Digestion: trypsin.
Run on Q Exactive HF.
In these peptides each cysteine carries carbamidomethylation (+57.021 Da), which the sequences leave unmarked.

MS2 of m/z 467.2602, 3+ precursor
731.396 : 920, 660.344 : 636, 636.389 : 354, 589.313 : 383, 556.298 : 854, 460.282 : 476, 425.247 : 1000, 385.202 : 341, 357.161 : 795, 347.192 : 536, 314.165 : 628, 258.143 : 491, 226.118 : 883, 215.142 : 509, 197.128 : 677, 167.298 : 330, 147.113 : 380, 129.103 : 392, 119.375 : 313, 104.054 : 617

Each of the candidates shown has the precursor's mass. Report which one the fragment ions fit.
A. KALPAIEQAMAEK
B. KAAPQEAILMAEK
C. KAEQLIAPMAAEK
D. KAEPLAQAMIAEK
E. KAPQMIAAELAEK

Candidate E.

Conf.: 0.99
Annotation: 104.054: M immonium | 129.103: y1-H2O | 147.113: y1 | 226.118: int. PQ | 258.143: y2-H2O | 347.192: y3 | 357.161: int. PQM | 425.247: b4 | 460.282: y4 | 556.298: b5 | 589.313: y5 | 660.344: y6 | 731.396: y7